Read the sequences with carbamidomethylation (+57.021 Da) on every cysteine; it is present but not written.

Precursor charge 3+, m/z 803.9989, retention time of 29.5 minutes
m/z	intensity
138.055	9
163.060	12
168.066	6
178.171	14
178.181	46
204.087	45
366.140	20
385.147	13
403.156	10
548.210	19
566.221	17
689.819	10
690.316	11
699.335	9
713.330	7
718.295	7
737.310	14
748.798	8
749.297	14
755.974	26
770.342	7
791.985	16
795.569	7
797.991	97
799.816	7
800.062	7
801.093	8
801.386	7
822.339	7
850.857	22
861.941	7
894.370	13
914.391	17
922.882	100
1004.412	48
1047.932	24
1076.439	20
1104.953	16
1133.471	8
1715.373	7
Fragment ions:
385.147,b6-H2O
403.156,b6
548.210,b7-H2O
566.221,b7
713.330,y7
748.798,b19++
749.297,b10-H2O
755.974,y27+++
770.342,y8
797.991,p-H2O+++
822.339,y19++
850.857,y20++
894.370,y21++
914.391,y10
922.882,y22++
1004.412,y23++
1047.932,y24++
1076.439,y25++
1104.953,y26++
1133.471,y27++
Candidates:
1. GSGGGSYGSGGGGGGHGSYGSGSSSGGYR (probable, 90%)
Elemental formula: C95H136N34O41 | Monoisotopic mass: 2408.9602 Da | Mass error: +6.1 ppm | Bond coverage: 12 of 28 | Protein: Keratin, type II cytoskeletal 1 (KRT1, P04264) | Species: Homo sapiens | Stretches of unproven order: G1-S2, G11-Y19, G20-S21, S23-R29

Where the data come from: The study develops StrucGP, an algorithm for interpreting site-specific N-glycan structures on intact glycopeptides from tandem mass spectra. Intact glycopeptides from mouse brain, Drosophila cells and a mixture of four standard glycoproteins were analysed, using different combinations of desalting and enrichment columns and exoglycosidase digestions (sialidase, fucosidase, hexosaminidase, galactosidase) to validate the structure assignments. Sample conditions: organism: Mus musculus; material: brain; treatment: hexosaminidase. Proteolytic enzyme: trypsin. Run on Orbitrap Fusion Lumos, fragmented with HCD.